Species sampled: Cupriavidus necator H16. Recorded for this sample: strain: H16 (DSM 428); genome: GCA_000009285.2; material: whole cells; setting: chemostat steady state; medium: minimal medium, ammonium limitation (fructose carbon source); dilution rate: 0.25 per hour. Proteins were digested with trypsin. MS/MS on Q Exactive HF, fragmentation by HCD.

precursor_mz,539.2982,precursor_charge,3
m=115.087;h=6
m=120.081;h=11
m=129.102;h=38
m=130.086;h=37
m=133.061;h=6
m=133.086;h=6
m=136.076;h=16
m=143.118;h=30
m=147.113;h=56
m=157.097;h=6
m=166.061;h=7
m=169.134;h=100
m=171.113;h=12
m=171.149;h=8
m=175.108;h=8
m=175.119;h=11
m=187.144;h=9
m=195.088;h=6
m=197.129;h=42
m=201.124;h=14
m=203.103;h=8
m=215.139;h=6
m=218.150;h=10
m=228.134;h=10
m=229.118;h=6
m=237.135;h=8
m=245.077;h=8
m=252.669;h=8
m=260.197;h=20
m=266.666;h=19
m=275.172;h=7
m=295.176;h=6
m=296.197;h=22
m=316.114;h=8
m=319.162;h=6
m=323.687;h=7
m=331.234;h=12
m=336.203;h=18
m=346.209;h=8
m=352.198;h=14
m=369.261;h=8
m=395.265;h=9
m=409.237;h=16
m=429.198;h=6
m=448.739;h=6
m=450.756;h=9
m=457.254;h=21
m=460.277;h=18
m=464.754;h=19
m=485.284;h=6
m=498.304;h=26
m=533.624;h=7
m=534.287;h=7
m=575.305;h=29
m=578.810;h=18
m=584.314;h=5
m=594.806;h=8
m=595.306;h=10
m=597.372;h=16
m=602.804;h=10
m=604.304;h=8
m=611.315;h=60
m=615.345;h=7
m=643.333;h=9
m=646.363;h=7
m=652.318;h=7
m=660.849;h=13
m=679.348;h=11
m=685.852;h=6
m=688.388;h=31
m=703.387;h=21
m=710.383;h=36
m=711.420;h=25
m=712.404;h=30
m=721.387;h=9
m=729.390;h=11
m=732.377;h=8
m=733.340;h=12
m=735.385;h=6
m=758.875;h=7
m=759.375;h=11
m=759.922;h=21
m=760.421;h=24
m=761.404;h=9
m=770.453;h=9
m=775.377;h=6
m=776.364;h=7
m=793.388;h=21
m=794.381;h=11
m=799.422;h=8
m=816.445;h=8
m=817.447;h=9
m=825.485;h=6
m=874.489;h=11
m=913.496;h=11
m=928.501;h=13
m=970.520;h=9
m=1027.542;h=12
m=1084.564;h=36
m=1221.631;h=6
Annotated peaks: [(147.113, "y1"), (260.197, "y2"), (331.234, "y3"), (460.277, "y4"), (575.305, "y5"), (688.388, "y6"), (816.445, "y7"), (913.496, "y8"), (457.254, "y8^2"), (970.520, "y9"), (1027.542, "y10"), (1084.564, "y11"), (1221.631, "y12"), (611.315, "y12^2"), (660.849, "y13^2"), (710.383, "y14^2"), (759.922, "y15^2"), (197.129, "b2"), (296.197, "b3"), (395.265, "b4"), (266.666, "b5^2"), (295.176, "b6^2"), (646.363, "b7"), (323.687, "b7^2"), (703.387, "b8"), (352.198, "b8^2"), (928.501, "b10"), (464.754, "b10^2"), (578.810, "b12^2"), (643.333, "b13^2"), (735.385, "b15^2"), (129.102, "y1-18"), (130.086, "y1-17"), (799.422, "y7-17"), (448.739, "y8-17^2"), (602.804, "y12-17^2"), (169.134, "a2"), (533.624, "prec-17^3"), (195.088, "int(HG)"), (201.124, "int(ID-28)"), (229.118, "int(ID)"), (237.135, "int(VH)"), (245.077, "int(DE)"), (316.114, "int(DEA)"), (336.203, "int(VVH)"), (429.198, "int(IDEA)"), (760.421, "y15^2 M+1"), (817.447, "y7 M+1")]
Best match: PVVVHGGGPQIDEALK
Match probability: 99%
Close rivals: -
Modifications: none
Formula: C72H118N20O22
Calculated monoisotopic mass: 1614.8730 Da
Explained intensity: 63%
Cleavages seen: 15 of 15
Protein match: Acetylglutamate kinase (argB, Q0KF61)
Protein positions: 72-87
Taxon: Cupriavidus necator
Neutral mass: 1614.873 Da
Cleavage: one end was not made by the enzyme
Order taken from the database: none